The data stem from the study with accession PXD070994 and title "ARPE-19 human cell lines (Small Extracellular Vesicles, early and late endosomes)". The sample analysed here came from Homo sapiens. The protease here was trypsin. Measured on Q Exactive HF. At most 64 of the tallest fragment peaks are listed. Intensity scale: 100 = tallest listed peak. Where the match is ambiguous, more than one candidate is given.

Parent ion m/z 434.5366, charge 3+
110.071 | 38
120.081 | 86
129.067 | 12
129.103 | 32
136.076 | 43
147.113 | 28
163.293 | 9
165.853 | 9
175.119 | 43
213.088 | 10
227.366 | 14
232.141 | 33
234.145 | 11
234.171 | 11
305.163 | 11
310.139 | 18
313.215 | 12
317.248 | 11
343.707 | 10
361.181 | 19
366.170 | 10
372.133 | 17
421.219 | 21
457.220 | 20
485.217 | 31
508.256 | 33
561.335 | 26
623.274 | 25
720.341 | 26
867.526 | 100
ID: M(ox)SHLPPDFEGR
Posterior probability: 99%
PTMs: oxidation on M1; Calculated monoisotopic mass: 1300.5870 Da; Precursor mass error: +0.7 ppm; Intensity explained: 55%; Protein: Vacuolar protein sorting-associated protein 28 homolog (VPS28, Q9UK41); Protein positions: 167-177; Taxon: Homo sapiens; Order not fixed by the main ion series: M1-H3
Fragment assignments: 175.119: y1, 232.141: y2, 361.181: y3, 508.256: y4, 623.274: y5, 720.341: y6, 372.133: b3, 485.217: b4, 457.220: y8-NH3^2+, 421.219: b4-CH4SO, 213.088: int(PD), 310.139: int(PPD), 110.071: immonium H, 120.081: immonium F